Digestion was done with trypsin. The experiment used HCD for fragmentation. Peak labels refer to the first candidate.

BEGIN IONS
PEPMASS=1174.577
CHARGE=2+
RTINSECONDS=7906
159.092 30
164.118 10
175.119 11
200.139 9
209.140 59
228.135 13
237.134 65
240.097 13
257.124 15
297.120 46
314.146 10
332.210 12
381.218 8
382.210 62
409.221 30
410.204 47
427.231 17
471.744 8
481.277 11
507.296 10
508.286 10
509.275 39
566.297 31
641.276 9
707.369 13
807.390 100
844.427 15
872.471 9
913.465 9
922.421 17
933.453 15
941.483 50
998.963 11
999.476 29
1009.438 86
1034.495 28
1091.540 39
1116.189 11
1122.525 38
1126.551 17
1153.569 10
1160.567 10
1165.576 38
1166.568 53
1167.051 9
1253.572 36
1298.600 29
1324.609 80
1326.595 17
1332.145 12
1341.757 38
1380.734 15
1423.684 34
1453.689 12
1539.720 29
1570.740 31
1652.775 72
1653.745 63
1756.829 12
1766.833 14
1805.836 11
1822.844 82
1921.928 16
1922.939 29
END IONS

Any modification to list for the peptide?
No, nothing to report.

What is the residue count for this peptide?
21 amino acid residues.

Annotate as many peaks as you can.
| m/z | ion |
|---|---|
| 175.119 | y1 |
| 807.390 | y6 |
| 922.421 | y7 |
| 1009.438 | y8 |
| 1122.525 | y9 |
| 1253.572 | y10 |
| 1324.609 | y11 |
| 1423.684 | y12 |
| 1652.775 | y14 |
| 1822.844 | y16 |
| 1921.928 | y17 |
| 257.124 | b2 |
| 314.146 | b3 |
| 427.231 | b4 |
| 1805.836 | y16-NH3 |
| 240.097 | b2-NH3 |
| 297.120 | b3-NH3 |
| 409.221 | b4-H2O |
| 410.204 | b4-NH3 |
| 508.286 | b5-H2O |
| 509.275 | b5-NH3 |
| 566.297 | b6-NH3 |
| 1165.576 | p-H2O++ |
| 200.139 | int. IN-CO |
| 228.135 | int. IN |
| 159.092 | Imm-W |
| 1922.939 | y17 isotope |

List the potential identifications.
QQGLVGINDVAMISDQGNFWR (0.99)

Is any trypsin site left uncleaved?
None.